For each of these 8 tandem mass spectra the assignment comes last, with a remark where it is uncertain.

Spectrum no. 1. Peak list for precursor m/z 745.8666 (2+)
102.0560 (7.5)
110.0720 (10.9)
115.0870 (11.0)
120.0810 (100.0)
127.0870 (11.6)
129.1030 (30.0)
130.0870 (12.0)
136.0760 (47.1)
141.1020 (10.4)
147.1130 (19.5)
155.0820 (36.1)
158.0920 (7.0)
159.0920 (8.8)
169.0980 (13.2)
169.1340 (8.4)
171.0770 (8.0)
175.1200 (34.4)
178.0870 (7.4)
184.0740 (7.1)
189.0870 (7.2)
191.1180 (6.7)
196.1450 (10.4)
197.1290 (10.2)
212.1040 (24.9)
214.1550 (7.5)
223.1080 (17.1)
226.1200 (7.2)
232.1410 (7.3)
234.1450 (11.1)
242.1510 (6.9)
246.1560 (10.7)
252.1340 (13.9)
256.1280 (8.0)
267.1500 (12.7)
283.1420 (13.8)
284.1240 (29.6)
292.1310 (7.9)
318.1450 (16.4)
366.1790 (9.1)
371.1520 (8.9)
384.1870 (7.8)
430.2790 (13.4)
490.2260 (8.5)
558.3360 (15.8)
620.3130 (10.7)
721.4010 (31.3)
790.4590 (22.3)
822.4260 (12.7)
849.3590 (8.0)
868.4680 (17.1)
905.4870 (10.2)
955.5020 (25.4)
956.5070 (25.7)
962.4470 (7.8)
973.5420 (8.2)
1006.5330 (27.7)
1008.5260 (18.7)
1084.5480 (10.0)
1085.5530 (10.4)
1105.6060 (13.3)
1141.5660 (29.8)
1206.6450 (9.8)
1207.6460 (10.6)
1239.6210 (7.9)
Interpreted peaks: 147.1130 y1 +K, 234.1450 y2 +S, 822.4260 y8, 1008.5260 y10 +SV, 189.0870 b2 +ST, 129.1030 y1-H2O, 130.0870 y1-NH3, 171.0770 b2-H2O, 318.1450 b3-H2O, 120.0810 imm. F
Top candidate: STFFSVSSSDLVSK, probability 90%
Modifications: none | Elemental formula: C66H103N15O24 | Mass error: -7.6 ppm | Backbone bonds with an ion: 5 of 13 | Taxon: Neurospora crassa

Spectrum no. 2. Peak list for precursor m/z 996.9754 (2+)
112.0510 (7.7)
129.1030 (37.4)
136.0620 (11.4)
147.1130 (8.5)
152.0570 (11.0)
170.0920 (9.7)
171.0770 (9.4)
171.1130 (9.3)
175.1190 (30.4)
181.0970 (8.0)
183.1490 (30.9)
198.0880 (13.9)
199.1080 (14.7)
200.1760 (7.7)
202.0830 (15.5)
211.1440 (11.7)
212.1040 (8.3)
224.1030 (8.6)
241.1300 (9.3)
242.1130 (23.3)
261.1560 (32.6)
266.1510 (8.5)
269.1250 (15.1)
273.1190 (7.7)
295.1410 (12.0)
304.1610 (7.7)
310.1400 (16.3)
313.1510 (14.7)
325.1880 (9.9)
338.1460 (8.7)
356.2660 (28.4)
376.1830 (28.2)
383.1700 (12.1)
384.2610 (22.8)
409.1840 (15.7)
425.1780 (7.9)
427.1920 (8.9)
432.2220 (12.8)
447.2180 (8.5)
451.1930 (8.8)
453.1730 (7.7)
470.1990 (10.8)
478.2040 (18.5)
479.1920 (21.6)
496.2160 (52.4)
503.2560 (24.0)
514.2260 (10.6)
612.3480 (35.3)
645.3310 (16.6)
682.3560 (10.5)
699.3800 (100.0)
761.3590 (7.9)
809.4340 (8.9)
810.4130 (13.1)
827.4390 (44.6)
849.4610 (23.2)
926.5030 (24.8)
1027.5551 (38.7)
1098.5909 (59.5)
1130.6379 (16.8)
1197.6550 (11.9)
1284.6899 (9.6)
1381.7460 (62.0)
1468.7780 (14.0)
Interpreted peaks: 175.1190 y1 +R, 304.1610 y2 +E, 432.2220 y3 +Q, 503.2560 y4 +A, 699.3800 y6 +PV, 827.4390 y7 +Q, 926.5030 y8 +V, 1027.5551 y9 +T, 1098.5909 y10 +A, 1197.6550 y11 +V, 1284.6899 y12 +S, 1381.7460 y13 +P, 1468.7780 y14 +S, 682.3560 y6-NH3, 809.4340 y7-H2O, 810.4130 y7-NH3, 171.0770 b2-H3PO4, 242.1130 b3-H3PO4, 313.1510 b4-H3PO4, 427.1920 b5-H3PO4, 514.2260 b6-H3PO4, 171.1130 internal VA, 202.0830 internal NS, 273.1190 internal ANS, 325.1880 internal VQP
Top candidate: TS(+79.97)AANSPSVATVQPVAQER, probability 80% or T(+79.97)SAANSPSVATVQPVAQER, probability 20%
Taxon: Neurospora crassa

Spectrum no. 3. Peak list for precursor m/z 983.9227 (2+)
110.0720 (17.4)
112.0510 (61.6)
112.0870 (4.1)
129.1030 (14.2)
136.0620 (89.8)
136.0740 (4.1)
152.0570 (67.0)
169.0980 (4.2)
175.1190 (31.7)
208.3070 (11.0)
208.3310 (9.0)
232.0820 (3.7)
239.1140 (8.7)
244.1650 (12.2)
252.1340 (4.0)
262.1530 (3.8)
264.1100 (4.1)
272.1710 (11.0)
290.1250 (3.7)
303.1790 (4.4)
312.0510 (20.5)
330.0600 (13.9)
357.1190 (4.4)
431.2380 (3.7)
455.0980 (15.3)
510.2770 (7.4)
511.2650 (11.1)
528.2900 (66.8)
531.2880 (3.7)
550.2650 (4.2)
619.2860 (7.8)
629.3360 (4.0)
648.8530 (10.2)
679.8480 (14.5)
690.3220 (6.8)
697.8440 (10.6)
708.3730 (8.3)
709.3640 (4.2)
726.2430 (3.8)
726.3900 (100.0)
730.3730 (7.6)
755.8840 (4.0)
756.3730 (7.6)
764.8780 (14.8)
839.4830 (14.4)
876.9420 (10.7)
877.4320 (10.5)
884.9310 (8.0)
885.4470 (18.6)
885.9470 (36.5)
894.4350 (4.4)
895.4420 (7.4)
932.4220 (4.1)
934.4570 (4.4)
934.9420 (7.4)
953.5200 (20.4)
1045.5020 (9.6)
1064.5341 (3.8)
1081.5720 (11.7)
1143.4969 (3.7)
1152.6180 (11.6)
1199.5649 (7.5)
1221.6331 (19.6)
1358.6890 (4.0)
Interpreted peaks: 175.1190 y1 +R, 303.1790 y2 +Q, 431.2380 y4 +GA, 528.2900 y5 +P, 629.3360 y6 +T, 726.3900 y7 +P, 839.4830 y8 +L, 953.5200 y9 +N, 1081.5720 y10 +Q, 1152.6180 y11 +A, 511.2650 y5-NH3, 708.3730 y7-H2O, 709.3640 y7-NH3, 1221.6331 y12-H3PO4, 1358.6890 y13-H3PO4, 679.8480 y13-H3PO4++, 730.3730 y14-H3PO4++, 550.2650 b5-H3PO4, 1143.4969 b10-H3PO4, 934.9420 precursor-H3PO4++, 110.0720 imm. H, 112.0870 imm. R-NH3
Top candidate: IES(+79.97)THS(+79.97)AQNLPTPGAQR, probability 90% or IEST(+79.97)HS(+79.97)AQNLPTPGAQR, probability 10%
Modifications: phosphorylation on S3 and phosphorylation on S6 | Elemental formula: C75H125N25O33P2 | Mass error: -2.0 ppm | Backbone bonds with an ion: 10 of 16 | Taxon: Neurospora crassa

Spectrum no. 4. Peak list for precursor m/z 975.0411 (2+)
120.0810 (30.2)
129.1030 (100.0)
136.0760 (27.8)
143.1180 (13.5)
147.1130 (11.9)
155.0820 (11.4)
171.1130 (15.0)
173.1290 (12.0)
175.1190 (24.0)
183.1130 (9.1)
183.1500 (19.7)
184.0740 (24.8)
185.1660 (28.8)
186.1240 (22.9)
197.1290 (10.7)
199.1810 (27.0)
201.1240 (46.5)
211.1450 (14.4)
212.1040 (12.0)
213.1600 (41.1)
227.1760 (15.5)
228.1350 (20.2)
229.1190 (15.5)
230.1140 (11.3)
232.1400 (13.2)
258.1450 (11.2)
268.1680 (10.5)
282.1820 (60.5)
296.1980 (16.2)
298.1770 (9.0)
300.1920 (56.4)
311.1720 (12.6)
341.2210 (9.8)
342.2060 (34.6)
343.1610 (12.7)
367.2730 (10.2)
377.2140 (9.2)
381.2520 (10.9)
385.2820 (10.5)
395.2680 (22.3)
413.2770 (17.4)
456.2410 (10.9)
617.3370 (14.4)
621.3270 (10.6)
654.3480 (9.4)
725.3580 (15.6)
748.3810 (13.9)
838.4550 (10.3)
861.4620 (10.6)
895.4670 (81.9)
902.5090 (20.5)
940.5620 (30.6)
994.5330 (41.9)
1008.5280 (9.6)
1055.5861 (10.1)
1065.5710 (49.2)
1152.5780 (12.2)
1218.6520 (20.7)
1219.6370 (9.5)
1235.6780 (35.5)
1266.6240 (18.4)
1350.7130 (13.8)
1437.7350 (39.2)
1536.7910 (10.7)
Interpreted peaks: 175.1190 y1 +R, 377.2140 y3 +TT, 725.3580 y6 +NYA, 895.4670 y8 +GL, 994.5330 y9 +V, 1065.5710 y10 +A, 1235.6780 y12 +GL, 1350.7130 y13 +D, 1437.7350 y14 +S, 1536.7910 y15 +V, 213.1600 b2 +VL, 300.1920 b3 +S, 413.2770 b4 +L, 1218.6520 y12-NH3, 282.1820 b3-H2O, 395.2680 b4-H2O, 185.1660 a2, 385.2820 a4, 143.1180 internal GL-CO, 171.1130 internal GL, 173.1290 internal LS-CO, 183.1130 internal LS-H2O, 201.1240 internal LS, 228.1350 internal LN, 341.2210 internal GLAV, 136.0760 imm. Y
Top candidate: VLSLVSDGLAVGLNYATTR, probability 99%
Modifications: none | Elemental formula: C86H145N23O28 | Mass error: +2.4 ppm | Backbone bonds with an ion: 12 of 18 | Taxon: Neurospora crassa

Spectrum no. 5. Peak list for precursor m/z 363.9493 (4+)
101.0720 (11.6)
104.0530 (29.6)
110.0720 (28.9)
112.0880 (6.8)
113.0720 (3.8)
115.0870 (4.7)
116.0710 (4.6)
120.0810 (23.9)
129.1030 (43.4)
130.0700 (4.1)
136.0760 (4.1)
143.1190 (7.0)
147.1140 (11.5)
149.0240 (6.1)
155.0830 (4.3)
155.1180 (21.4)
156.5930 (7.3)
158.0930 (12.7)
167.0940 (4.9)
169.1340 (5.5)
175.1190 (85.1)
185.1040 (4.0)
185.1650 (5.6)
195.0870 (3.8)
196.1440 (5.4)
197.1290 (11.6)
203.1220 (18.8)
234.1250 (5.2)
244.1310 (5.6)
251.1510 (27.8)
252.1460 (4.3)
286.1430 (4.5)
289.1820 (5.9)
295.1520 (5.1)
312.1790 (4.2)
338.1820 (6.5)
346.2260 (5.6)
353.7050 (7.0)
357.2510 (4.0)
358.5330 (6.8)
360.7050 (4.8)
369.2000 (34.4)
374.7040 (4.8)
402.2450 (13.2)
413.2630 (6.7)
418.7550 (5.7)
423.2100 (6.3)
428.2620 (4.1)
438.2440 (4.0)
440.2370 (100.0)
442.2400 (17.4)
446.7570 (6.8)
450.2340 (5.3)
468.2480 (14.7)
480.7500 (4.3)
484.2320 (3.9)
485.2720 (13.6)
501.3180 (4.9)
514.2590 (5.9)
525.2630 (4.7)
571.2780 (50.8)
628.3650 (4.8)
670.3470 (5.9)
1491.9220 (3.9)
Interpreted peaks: 175.1190 y1 +R, 312.1790 y2 +H, 156.5930 y2++, 369.2000 y3 +G, 185.1040 y3++, 440.2370 y4 +A, 571.2780 y5 +M, 286.1430 y5++, 442.2400 y12+++, 485.2720 b4, 670.3470 b6 +QG, 158.0930 y1-NH3, 295.1520 y2-NH3, 423.2100 y4-NH3, 468.2480 b4-NH3, 101.0720 a1, 167.0940 internal GH-CO, 195.0870 internal GH, 244.1310 internal KD, 104.0530 imm. M, 110.0720 imm. H, 112.0880 imm. R-NH3
Top candidate: QLKDQGLVMAGHR, probability 99%
Modifications: none | Elemental formula: C61H105N21O18S | Mass error: +0.9 ppm | Backbone bonds with an ion: 8 of 12 | Taxon: Neurospora crassa

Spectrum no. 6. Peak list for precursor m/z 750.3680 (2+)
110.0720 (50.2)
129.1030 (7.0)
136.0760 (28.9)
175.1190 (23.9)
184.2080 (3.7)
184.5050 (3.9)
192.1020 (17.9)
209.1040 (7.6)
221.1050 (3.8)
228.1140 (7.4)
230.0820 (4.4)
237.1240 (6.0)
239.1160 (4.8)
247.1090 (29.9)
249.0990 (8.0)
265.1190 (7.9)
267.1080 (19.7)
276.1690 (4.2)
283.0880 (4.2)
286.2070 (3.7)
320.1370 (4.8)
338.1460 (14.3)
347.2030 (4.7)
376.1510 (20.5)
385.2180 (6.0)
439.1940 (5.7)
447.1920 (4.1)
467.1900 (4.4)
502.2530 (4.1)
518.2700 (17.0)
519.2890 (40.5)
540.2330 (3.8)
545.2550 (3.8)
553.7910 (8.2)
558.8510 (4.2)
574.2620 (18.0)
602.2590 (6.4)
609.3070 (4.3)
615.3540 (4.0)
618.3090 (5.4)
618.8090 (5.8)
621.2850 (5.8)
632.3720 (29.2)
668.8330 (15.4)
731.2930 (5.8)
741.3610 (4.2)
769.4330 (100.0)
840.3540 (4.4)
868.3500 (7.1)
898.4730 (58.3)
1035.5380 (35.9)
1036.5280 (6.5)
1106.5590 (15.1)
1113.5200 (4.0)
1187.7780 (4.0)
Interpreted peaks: 175.1190 y1 +R, 276.1690 y2 +T, 347.2030 y3 +A, 519.2890 y5 +TA, 632.3720 y6 +L, 769.4330 y7 +H, 385.2180 y7++, 898.4730 y8 +E, 1035.5380 y9 +H, 518.2700 y9++, 1106.5590 y10 +A, 553.7910 y10++, 618.3090 y11++ +E, 668.8330 y12++ +T, 265.1190 b2 +YT, 602.2590 b5 +EAH, 731.2930 b6 +E, 868.3500 b7 +H, 502.2530 y5-NH3, 615.3540 y6-NH3, 609.3070 y11-H2O++, 247.1090 b2-H2O, 376.1510 b3-H2O, 447.1920 b4-H2O, 237.1240 a2, 574.2620 a5, 741.3610 precursor-H2O++, 209.1040 internal AH, 239.1160 internal HE-CO, 249.0990 internal HE-H2O, 267.1080 internal HE, 320.1370 internal EAH-H2O, 338.1460 internal EAH, 439.1940 internal TEAH, 467.1900 internal EAHE, 110.0720 imm. H, 136.0760 imm. Y, 618.8090 y11++ iso1
Top candidate: YTEAHEHLTAATR, probability 99%
Modifications: none | Elemental formula: C64H98N20O22 | Mass error: +3.3 ppm | Backbone bonds with an ion: 11 of 12 | Taxon: Neurospora crassa

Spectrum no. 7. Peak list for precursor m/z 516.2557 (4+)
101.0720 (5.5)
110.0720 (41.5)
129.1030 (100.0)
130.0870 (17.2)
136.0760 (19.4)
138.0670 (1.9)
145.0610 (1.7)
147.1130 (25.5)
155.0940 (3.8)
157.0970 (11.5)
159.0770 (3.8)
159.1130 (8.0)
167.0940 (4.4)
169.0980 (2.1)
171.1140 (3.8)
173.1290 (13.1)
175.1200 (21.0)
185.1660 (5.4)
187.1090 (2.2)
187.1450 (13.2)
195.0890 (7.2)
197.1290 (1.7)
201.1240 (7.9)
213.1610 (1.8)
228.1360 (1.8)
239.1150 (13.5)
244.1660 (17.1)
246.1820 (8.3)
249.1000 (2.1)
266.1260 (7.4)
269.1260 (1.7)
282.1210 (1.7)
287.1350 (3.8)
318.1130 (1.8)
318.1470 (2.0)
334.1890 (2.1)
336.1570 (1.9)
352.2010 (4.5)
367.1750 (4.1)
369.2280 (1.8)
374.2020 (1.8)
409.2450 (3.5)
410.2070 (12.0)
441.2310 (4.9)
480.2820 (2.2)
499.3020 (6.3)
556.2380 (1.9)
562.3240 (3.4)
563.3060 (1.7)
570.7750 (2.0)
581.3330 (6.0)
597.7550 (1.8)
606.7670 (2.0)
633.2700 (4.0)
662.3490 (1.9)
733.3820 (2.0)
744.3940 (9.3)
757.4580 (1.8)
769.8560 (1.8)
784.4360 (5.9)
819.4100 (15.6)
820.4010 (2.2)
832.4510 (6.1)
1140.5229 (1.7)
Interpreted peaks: 147.1130 y1 +K, 246.1820 y2 +V, 409.2450 y3 +Y, 480.2820 y4 +A, 581.3330 y5 +T, 744.3940 y6 +Y, 441.2310 y7++ +H, 1140.5229 y10 +DSG, 570.7750 y10++, 157.0970 b2 +GV, 130.0870 y1-NH3, 129.1030 a2, 145.0610 internal SG, 159.0770 internal AS, 167.0940 internal GH-CO, 185.1660 internal VI-CO, 195.0890 internal GH, 213.1610 internal VI, 239.1150 internal TH, 266.1260 internal HQ, 282.1210 internal SGH, 287.1350 internal GASA, 318.1470 internal YTA-H2O, 334.1890 internal ITH-H2O, 336.1570 internal YTA, 352.2010 internal ITH, 367.1750 internal THQ, 101.0720 imm. Q, 110.0720 imm. H, 136.0760 imm. Y
Top candidate: GVITHQGASADSGHYTAYVK, probability 90%
Modifications: none | Elemental formula: C90H136N26O30 | Mass error: +1.0 ppm | Backbone bonds with an ion: 9 of 19 | Taxon: Neurospora crassa

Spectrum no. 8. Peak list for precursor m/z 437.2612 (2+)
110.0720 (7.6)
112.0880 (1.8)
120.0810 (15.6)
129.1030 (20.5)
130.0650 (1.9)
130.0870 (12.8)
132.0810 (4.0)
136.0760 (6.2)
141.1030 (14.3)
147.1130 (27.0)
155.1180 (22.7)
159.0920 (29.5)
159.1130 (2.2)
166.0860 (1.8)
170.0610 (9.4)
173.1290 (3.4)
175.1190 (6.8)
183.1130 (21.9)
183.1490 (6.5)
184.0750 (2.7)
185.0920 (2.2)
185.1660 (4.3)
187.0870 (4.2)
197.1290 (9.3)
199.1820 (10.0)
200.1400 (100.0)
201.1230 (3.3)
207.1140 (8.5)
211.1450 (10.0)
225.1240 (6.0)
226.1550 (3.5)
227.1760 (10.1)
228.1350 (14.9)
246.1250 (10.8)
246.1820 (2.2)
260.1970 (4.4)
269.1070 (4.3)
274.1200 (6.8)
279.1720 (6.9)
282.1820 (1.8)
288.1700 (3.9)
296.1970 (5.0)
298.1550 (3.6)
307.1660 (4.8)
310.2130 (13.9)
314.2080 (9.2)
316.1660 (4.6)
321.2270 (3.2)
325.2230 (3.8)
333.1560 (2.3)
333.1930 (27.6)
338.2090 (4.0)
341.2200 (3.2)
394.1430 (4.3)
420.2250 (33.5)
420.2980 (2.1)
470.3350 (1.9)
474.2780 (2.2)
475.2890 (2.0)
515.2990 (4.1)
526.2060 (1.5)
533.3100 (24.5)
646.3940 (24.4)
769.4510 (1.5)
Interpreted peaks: 147.1130 y1 +K, 333.1930 y2 +W, 420.2250 y3 +S, 533.3100 y4 +L, 646.3940 y5 +I, 228.1350 b2 +NI, 341.2200 b3 +I, 129.1030 y1-H2O, 130.0870 y1-NH3, 316.1660 y2-NH3, 515.2990 y4-H2O, 200.1400 a2, 173.1290 internal LS-CO, 183.1130 internal LS-H2O, 199.1820 internal II-CO, 201.1230 internal LS, 227.1760 internal II, 246.1250 internal SW-CO, 274.1200 internal SW, 296.1970 internal ILS-H2O, 314.2080 internal ILS, 159.0920 imm. W
Top candidate: NIILSWK, probability 99%
Modifications: none | Elemental formula: C42H68N10O10 | Mass error: -4.7 ppm | Backbone bonds with an ion: 5 of 6 | Taxon: Neurospora crassa

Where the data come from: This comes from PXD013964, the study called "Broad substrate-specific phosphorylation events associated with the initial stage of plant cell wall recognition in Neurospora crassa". In terms of species, the sample is from Neurospora crassa. The sample was digested using trypsin. Analysis was carried out on Q Exactive.